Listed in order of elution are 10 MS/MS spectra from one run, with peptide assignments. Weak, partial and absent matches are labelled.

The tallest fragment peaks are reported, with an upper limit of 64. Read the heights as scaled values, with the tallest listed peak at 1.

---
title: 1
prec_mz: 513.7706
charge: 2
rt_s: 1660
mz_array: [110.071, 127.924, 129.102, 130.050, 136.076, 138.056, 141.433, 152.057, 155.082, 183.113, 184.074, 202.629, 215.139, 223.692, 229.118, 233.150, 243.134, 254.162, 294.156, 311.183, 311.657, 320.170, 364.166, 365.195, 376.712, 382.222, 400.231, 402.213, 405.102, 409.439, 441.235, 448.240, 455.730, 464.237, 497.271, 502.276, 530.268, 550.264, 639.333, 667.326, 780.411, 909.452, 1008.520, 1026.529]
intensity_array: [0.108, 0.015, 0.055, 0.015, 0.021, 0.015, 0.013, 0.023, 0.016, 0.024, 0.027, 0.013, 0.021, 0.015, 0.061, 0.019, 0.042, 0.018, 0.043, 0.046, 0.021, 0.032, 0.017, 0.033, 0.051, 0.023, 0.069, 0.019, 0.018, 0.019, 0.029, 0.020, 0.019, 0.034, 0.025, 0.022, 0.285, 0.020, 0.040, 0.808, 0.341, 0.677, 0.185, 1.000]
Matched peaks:
* 110.071 = immonium H
* 215.139 = internal-LE-CO
* 229.118 = y2-H2O
* 243.134 = internal-LE
* 402.213 = b4
* 497.271 = y4
* 502.276 = a5
* 530.268 = b5
* 639.333 = a6
* 667.326 = b6
* 780.411 = b7
* 909.452 = b8
* 1026.529 = precursor
Interpretation: RSSAQHLEV (very likely)
Elemental formula: C42H71N15O15 | Theoretical neutral mass: 1025.5254 Da | Precursor error: +1.2 ppm | Bond coverage: 5 of 8

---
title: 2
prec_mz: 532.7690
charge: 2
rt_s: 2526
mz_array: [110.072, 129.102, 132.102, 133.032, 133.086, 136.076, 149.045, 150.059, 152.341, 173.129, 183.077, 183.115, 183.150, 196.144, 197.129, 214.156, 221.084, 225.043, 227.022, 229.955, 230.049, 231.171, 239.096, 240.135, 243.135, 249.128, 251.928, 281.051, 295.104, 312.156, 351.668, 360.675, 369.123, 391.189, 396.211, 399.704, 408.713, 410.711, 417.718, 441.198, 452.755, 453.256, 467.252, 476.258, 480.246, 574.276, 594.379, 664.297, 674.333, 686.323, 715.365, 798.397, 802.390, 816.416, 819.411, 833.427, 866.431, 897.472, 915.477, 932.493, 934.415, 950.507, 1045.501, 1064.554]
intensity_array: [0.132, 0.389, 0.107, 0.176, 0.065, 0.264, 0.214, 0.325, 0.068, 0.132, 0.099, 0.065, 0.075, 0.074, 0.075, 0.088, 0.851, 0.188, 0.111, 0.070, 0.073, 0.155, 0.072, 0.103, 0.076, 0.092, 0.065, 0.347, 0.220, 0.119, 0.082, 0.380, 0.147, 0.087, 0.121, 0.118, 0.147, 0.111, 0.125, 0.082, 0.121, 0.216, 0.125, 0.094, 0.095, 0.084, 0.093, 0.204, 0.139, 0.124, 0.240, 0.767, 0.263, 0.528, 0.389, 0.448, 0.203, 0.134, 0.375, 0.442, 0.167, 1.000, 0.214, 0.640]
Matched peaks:
* 150.059 = y1
* 240.135 = b2-NH3
* 249.128 = y2
* 399.704 = b7-H2O(2+)
* 408.713 = b7(2+)
* 715.365 = b6
* 798.397 = b7-H2O
* 816.416 = b7
* 897.472 = b8-H2O
* 915.477 = b8
Interpretation: KQTEVETVM (toss-up)

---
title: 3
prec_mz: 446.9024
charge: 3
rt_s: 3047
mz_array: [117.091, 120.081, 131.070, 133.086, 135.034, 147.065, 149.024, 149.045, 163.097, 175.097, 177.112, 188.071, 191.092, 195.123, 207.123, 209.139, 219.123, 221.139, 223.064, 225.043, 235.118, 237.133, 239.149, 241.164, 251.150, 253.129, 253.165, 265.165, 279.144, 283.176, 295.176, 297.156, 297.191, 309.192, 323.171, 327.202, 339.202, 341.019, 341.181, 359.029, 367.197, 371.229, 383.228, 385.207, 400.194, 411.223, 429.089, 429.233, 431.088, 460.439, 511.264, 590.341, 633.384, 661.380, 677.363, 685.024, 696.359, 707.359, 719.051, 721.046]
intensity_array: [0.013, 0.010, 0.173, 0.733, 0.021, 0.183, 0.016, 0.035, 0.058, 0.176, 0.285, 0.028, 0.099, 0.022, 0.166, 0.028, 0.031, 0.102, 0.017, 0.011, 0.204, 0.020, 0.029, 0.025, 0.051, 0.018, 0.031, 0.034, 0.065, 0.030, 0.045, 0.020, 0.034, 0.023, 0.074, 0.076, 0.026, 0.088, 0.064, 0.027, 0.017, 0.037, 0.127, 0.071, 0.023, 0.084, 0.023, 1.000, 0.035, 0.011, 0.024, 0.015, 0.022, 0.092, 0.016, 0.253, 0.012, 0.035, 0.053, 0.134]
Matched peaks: none made
Interpretation: unidentified

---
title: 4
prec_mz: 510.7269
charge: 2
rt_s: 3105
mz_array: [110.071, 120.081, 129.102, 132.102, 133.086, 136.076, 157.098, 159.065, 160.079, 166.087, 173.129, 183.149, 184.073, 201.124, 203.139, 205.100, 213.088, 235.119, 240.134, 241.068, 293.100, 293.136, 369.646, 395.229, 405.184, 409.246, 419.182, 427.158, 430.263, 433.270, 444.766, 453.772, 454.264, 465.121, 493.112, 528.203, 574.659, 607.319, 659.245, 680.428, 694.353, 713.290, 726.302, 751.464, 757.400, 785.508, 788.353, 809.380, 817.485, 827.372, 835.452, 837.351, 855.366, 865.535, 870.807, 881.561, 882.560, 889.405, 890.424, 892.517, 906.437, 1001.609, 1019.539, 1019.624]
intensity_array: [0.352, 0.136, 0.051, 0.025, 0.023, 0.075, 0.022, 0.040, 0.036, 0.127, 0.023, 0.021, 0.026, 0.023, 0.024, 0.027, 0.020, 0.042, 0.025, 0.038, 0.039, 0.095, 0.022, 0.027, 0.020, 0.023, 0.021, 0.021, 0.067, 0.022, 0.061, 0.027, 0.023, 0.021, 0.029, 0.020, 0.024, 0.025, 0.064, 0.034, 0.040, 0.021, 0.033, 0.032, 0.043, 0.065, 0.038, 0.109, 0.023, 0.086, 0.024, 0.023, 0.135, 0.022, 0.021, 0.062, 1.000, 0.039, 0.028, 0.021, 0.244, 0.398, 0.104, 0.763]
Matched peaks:
* 110.071 = immonium H
* 120.081 = immonium F
* 166.087 = y1
* 205.100 = a2
* 369.646 = b7-H2O(2+)
* 419.182 = b8-H2O(2+)
* 659.245 = b6
* 788.353 = y7
* 827.372 = a8
* 837.351 = b8-H2O
* 855.366 = b8
* 889.405 = y8
Interpretation: MTSDHSPVF (toss-up)

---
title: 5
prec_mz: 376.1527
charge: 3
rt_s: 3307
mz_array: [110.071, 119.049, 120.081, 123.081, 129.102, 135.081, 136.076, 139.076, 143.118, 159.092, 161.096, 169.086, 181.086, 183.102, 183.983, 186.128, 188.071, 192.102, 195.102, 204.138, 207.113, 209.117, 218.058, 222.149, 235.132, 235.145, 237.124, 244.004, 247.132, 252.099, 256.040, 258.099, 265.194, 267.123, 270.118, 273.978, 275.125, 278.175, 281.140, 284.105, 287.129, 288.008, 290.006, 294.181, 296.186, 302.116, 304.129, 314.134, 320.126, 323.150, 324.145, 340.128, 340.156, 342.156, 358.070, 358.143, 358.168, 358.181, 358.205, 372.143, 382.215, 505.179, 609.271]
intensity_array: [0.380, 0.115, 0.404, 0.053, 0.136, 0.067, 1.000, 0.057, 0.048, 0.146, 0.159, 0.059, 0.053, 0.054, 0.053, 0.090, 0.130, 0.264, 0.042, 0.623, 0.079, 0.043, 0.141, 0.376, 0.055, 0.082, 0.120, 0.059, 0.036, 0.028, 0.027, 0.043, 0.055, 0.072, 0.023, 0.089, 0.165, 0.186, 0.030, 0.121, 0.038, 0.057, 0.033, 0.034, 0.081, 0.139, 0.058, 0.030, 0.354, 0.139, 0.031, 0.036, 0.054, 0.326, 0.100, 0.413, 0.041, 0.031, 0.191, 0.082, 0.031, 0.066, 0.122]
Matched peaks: none made
Interpretation: not identified

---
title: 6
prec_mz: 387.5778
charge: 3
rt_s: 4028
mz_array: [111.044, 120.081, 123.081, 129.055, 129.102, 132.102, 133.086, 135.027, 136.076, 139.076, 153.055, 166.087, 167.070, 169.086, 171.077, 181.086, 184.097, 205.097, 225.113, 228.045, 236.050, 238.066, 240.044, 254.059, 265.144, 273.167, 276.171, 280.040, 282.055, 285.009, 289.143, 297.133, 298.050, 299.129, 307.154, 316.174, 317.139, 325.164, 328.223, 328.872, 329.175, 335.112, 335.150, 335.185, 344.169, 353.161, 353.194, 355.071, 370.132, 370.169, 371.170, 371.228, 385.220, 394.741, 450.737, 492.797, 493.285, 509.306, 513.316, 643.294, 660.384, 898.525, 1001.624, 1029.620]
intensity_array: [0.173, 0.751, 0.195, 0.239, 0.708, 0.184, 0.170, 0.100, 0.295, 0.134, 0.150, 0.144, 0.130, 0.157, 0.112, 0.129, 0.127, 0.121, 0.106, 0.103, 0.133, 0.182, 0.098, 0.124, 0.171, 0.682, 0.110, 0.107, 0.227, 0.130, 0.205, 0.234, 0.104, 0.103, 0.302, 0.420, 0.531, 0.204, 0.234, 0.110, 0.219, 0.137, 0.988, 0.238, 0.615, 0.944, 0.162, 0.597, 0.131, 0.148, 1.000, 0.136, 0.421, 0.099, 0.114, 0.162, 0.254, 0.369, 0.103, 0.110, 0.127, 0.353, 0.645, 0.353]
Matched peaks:
* 120.081 = immonium F
* 132.102 = y1
* 385.220 = b3
* 394.741 = b6(2+)
* 513.316 = b4
* 660.384 = b5
* 898.525 = b7-H2O
* 1001.624 = a8
* 1029.620 = b8
Interpretation: RLDKFKQLL (likely)

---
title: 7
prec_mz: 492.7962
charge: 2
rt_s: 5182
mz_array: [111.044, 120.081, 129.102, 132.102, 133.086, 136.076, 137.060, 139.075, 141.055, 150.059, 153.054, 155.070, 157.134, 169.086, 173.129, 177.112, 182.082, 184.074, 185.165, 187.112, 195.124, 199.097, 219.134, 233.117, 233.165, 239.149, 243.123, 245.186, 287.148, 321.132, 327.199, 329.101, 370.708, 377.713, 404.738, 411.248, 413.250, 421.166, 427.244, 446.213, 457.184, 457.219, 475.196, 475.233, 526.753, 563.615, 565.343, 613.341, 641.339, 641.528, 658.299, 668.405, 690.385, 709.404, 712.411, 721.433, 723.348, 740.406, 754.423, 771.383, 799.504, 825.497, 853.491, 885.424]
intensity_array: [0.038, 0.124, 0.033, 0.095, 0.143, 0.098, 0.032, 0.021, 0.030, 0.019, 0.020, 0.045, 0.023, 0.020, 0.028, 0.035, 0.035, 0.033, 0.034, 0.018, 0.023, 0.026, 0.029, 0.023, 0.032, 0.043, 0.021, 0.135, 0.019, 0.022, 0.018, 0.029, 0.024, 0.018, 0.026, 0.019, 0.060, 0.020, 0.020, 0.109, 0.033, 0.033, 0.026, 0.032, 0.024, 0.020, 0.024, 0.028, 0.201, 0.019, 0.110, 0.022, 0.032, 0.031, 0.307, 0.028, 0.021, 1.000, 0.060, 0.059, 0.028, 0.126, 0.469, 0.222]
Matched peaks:
* 132.102 = y1
* 245.186 = y2
* 370.708 = b7(2+)
* 427.244 = b8(2+)
* 457.219 = b4
* 613.341 = a6
* 641.339 = b6
* 712.411 = a7
* 740.406 = b7
* 799.504 = y7
* 825.497 = a8
* 853.491 = b8
Interpretation: GQDRLAVLL (very likely)
Elemental formula: C43H77N13O13 | Theoretical neutral mass: 983.5764 Da | Precursor error: +1.5 ppm | Bond coverage: 5 of 8

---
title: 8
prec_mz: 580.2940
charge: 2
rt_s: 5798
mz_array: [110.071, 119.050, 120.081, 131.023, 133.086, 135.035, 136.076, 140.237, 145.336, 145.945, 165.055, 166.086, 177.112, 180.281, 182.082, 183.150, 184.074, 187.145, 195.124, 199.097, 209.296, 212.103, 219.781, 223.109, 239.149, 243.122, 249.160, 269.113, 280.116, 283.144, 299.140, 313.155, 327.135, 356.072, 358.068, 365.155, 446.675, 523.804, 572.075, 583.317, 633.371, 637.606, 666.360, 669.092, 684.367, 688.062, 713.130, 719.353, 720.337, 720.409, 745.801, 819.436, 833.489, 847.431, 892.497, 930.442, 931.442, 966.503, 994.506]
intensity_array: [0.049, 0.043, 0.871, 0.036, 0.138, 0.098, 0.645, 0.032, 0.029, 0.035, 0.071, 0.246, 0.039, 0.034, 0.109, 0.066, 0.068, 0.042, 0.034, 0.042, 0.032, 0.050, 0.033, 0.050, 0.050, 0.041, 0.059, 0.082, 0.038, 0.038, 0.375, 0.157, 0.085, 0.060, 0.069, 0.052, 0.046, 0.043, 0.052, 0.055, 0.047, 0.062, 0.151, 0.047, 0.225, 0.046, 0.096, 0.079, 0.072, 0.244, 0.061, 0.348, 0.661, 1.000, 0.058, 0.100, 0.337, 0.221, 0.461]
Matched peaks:
* 120.081 = immonium F
* 136.076 = immonium Y
* 166.086 = y1
* 313.155 = y2
* 583.317 = b5
* 666.360 = b6-H2O
* 684.367 = b6
* 819.436 = a7
* 847.431 = b7
* 966.503 = a8
* 994.506 = b8
Interpretation: RLPSETYFF (likely)

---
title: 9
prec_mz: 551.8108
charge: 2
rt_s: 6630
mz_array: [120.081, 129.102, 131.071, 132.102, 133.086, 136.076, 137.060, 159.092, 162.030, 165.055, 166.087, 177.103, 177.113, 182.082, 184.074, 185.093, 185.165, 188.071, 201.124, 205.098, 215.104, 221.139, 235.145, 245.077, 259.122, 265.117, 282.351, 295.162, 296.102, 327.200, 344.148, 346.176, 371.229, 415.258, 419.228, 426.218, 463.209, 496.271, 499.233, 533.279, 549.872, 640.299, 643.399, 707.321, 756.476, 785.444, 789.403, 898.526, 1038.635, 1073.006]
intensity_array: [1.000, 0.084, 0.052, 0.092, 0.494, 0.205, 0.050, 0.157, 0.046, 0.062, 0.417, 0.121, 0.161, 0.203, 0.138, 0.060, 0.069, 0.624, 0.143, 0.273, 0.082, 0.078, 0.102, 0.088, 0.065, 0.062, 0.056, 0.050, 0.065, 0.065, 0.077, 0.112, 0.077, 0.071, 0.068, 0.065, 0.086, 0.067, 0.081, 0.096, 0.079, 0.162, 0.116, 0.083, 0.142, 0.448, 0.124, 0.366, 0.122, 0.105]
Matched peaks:
* 159.092 = immonium W
* 201.124 = b2
* 205.098 = y1
* 371.229 = b4
* 419.228 = y3
* 785.444 = b8
* 789.403 = y7
* 898.526 = b9
Interpretation: TVLGALETIW (very likely)
Elemental formula: C52H83N11O15 | Theoretical neutral mass: 1101.6070 Da | Precursor error: +0.0 ppm | Bond coverage: 6 of 9

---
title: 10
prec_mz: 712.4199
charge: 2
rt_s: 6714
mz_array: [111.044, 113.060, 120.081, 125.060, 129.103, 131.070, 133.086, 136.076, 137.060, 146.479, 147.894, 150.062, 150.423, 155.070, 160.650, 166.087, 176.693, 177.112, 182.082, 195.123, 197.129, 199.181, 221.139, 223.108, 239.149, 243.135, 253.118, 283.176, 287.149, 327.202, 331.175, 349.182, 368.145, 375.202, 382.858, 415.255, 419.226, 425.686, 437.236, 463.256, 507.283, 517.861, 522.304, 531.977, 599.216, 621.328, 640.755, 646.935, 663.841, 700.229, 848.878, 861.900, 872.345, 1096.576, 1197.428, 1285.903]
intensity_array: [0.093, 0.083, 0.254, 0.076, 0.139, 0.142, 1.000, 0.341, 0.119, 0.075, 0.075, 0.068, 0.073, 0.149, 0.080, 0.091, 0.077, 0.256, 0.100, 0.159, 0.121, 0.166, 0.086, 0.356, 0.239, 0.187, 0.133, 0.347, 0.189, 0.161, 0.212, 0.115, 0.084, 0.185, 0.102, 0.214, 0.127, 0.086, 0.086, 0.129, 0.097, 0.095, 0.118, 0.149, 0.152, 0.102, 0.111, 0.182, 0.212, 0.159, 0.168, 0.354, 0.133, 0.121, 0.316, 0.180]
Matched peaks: none made
Interpretation: unknown

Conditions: Taxon: Homo sapiens. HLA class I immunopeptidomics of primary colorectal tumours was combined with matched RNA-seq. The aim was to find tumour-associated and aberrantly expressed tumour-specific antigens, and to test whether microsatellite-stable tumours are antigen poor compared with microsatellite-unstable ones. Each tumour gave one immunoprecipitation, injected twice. Sample details: material: primary tumor tissue (colon); clinical group: mucinous adenocarcinoma; extract: HLA class I peptides (W6/32 immunoprecipitation). Digestion enzyme: none used. Mass spectrometer used: Orbitrap Ascend.